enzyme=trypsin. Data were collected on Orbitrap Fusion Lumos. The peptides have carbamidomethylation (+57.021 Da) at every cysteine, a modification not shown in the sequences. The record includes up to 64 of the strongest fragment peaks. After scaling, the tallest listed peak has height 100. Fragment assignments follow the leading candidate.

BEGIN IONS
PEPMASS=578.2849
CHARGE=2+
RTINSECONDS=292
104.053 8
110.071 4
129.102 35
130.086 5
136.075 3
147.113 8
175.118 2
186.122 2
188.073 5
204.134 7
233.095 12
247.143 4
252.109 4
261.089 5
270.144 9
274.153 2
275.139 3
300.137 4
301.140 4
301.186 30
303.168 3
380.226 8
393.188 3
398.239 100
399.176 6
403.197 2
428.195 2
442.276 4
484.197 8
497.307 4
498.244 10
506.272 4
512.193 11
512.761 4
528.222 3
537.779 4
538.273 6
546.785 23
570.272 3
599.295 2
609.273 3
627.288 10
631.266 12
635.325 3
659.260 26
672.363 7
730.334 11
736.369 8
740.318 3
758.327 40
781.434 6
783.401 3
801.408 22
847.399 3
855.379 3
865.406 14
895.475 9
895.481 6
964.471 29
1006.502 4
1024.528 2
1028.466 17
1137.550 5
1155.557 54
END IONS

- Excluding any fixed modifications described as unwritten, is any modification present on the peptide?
  None.

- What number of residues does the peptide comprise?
  Residues: 11.

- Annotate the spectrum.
  104.053 -> Imm-M | 110.071 -> Imm-H | 129.102 -> y1-H2O+ | 130.086 -> y1-NH3+ | 147.113 -> y1+ | 186.122 -> y2-H2O+ | 204.134 -> y2+ | 233.095 -> a2+ | 247.143 -> int FV | 252.109 -> int GGH | 261.089 -> b2+ | 301.186 -> y3+ | 380.226 -> y4-H2O+ | 398.239 -> y4+ | 399.176 -> int GGHF | 428.195 -> b8++ | 484.197 -> a5+ | 497.307 -> y5+ | 512.193 -> b5+ | 512.761 -> y10++ | 631.266 -> a6+ | 659.260 -> b6+ | 730.334 -> a7+ | 740.318 -> b7-H2O+ | 758.327 -> b7+ | 781.434 -> y7+ | 855.379 -> b8+ | 895.481 -> y9+ | 1006.502 -> y10-H2O+ | 1024.528 -> y10+ | 1155.557 -> p+

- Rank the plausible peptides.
  MEGGHFVPPGK
Est. probability: 0.99

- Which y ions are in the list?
  y1, y2, y3, y4, y5, y7, y9 and y10.